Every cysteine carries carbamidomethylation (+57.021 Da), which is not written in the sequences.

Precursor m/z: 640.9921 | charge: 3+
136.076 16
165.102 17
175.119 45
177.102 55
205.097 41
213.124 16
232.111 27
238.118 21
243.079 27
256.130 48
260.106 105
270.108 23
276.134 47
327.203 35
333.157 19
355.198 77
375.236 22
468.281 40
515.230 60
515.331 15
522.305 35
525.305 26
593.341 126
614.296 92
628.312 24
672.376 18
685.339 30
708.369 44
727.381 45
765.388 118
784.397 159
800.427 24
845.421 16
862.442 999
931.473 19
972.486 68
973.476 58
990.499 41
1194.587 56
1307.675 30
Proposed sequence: VCPSAVLGFQPGDAFTVR
ID confidence: almost certain
Bond coverage: 13 of 17
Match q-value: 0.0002
Residues the ladder does not order: V1-C2, P3-A5, T16-V17
Marked peaks: 175.119 y1, 375.236 y3, 522.305 y4, 593.341 y5, 708.369 y6, 765.388 y7, 862.442 y8, 990.499 y9, 1194.587 y11, 1307.675 y12, 260.106 b2, 515.230 b5, 614.296 b6, 727.381 b7, 784.397 b8, 931.473 b9, 845.421 y8-NH3, 972.486 y9-H2O, 973.476 y9-NH3, 232.111 a2, 177.102 int. GF-CO, 205.097 int. GF, 238.118 int. PSA-H2O, 256.130 int. PSA, 270.108 int. PGD, 276.134 int. FQ, 333.157 int. GFQ, 355.198 int. PSAV, 468.281 int. PSAVL, 525.305 int. PSAVLG

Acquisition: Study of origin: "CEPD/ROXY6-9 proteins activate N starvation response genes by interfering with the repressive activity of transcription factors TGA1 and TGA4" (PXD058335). Organism: Arabidopsis thaliana. enzyme=trypsin. Instrument used: Q Exactive HF. Fragment peaks have been charge-reduced to 1+ wherever their charge could be determined.